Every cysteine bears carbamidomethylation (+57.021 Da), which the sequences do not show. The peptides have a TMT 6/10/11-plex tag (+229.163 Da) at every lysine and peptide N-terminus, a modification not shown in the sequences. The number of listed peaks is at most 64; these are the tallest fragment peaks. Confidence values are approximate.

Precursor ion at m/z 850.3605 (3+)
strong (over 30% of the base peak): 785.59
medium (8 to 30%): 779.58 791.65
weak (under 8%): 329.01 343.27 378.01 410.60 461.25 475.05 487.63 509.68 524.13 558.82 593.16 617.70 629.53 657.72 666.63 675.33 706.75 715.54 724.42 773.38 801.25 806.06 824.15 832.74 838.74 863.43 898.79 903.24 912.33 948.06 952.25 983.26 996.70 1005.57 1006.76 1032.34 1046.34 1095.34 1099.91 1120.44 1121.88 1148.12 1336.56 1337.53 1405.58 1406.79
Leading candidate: KS[Phospho]YES[Phospho]SEDCSEAAGSPAR (fair, 70%) / KS[Phospho]YESS[Phospho]EDCSEAAGSPAR (speculative, 15%) / KSY[Phospho]ES[Phospho]SEDCSEAAGSPAR (speculative, 5%)
Protein's organism: Homo sapiens
Neutral mass: 2548.060 Da
Peak labels, taking the likeliest candidate: [(329.01, "b2-H3PO4^2"), (410.60, "b3-H3PO4^2"), (475.05, "b4-H3PO4^2"), (487.63, "y5"), (524.13, "b4^2"), (629.53, "y7"), (666.63, "b7-H3PO4^2"), (715.54, "b7^2"), (983.26, "b13-H3PO4^2"), (1005.57, "y10"), (1006.76, "y10 isotope"), (1032.34, "b13^2"), (1120.44, "y11")]

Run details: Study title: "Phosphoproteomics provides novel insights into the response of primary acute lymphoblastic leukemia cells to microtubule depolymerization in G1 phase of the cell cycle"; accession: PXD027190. Origin (species): Homo sapiens. Experimental condition: strain: ALL-5 primary acute lymphoblastic leukemia cells; material: cells (G1 phase, elutriated); health: acute lymphoblastic leukemia; medium: Iscove's Modified Dulbecco's Medium with supplements; extract: phosphopeptide enriched (TiO2 and Fe-NTA). Enzyme: trypsin. The measurements were made on Orbitrap Fusion Lumos. MS2 resolution: low (0.5 m/z tolerance).